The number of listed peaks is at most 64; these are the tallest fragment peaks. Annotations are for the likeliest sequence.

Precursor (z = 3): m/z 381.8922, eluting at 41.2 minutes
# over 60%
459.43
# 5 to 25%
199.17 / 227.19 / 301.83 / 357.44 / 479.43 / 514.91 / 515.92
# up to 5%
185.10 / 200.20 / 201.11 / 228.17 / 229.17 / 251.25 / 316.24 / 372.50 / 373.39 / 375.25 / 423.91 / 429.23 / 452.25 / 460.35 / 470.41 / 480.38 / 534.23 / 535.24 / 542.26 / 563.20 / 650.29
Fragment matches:
301.83 y5²⁺
459.43 y8²⁺
515.92 y9²⁺
227.19 b2
542.26 b5
199.17 a2
First choice: LIAEDVKVEK
Assignment confidence: high, 99%
Chemical formula: C51H90N12O17; Monoisotopic mass: 1142.6547 Da; Error: +0.1 ppm; Matched intensity: 70%; Precursor neutral mass: 1142.655 Da

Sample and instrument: The specimen is from Magallana gigas. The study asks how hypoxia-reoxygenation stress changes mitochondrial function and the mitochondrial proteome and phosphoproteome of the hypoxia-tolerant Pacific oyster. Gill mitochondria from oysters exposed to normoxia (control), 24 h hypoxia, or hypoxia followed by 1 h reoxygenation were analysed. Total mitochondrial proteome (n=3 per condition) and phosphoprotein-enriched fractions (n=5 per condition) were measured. The sample: material: gill mitochondria; extract: phosphoprotein-enriched mitochondrial proteins. Digested with trypsin. Fragmentation type: CID. Expect fragment mass errors of up to 0.5 m/z.